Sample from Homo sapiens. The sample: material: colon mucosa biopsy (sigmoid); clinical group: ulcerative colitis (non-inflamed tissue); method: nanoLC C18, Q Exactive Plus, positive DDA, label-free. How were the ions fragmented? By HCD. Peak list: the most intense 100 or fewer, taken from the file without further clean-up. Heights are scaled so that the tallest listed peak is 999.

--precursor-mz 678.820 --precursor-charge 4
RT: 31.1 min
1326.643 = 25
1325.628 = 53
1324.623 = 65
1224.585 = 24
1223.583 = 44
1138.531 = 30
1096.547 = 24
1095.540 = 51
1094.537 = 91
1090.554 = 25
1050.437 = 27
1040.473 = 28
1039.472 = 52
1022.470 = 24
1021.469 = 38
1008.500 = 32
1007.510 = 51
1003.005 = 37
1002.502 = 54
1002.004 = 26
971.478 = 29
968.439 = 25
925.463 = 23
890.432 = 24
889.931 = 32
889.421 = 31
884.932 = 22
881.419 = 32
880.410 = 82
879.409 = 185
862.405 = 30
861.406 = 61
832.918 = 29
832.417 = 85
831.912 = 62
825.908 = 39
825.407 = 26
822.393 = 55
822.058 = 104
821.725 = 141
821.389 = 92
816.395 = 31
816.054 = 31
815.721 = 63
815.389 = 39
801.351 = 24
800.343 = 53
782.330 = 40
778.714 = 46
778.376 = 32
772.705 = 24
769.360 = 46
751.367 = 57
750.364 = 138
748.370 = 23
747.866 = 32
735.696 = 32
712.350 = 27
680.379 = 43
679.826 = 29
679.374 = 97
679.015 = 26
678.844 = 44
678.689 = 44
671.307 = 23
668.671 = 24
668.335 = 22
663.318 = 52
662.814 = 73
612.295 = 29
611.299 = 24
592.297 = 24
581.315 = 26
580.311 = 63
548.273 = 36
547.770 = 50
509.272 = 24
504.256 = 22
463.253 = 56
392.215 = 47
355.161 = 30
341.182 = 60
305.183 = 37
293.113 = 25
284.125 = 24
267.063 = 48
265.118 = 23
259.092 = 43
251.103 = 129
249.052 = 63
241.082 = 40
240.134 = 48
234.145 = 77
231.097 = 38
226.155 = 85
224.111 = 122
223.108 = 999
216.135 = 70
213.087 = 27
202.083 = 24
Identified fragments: 202.083 internal-SN, 213.087 internal-DP, 216.135 y2-H2O, 223.108 a2, 224.111 a2 isotope, 226.155 internal-PK, 231.097 internal-TE, 234.145 y2, 240.134 internal-PAA, 241.082 internal-EE-H2O, 251.103 b2, 259.092 internal-EE, 265.118 internal-YE-CO, 284.125 internal-DPA, 293.113 internal-YE, 305.183 y3, 341.182 internal-PKD, 355.161 internal-DPAA, 392.215 y4, 463.253 y5, 504.256 y10^2+, 509.272 internal-PKDPA, 547.770 y11^2+, 548.273 y11^2+ isotope, 580.311 internal-PKDPAA, 581.315 internal-PKDPAA isotope, 592.297 y6, 612.295 y12^2+, 662.814 y13^2+, 663.318 y13^2+ isotope, 668.335 y20^3+, 668.671 y20^3+ isotope, 712.350 y14^2+, 747.866 y15^2+, 748.370 y15^2+ isotope, 750.364 y8, 751.367 y8 isotope, 778.376 y23^3+, 778.714 y23^3+ isotope, 821.389 y24^3+, 821.725 y24^3+ isotope, 822.058 y24^3+ 2nd isotope, 822.393 y24^3+ 3rd isotope, 831.912 y17^2+, 832.417 y17^2+ isotope, 832.918 y17^2+ 2nd isotope, 861.406 y9-H2O, 862.405 y9-H2O isotope, 879.409 y9, 880.410 y9 isotope, 881.419 y9 2nd isotope, 889.421 y18^2+, 1002.004 y20^2+, 1002.502 y20^2+ isotope, 1003.005 y20^2+ 2nd isotope, 1007.510 y10, 1050.437 b9, 1094.537 y11, 1095.540 y11 isotope, 1096.547 y11 2nd isotope, 1223.583 y12, 1224.585 y12 isotope, 1324.623 y13, 1325.628 y13 isotope
ID: SYEESNPKDPAAVTESKEGTEASASK 99%
Chemical formula: C112H178N30O48; Share of listed intensity explained: 77%; Backbone bonds with an ion: 18 of 25; Species: Homo sapiens; Precursor neutral mass: 2711.251 Da; Order not fixed by the main ion series: S1-Y2, E4-N6, P7-K8, P10-A11, G19-T20, S25-K26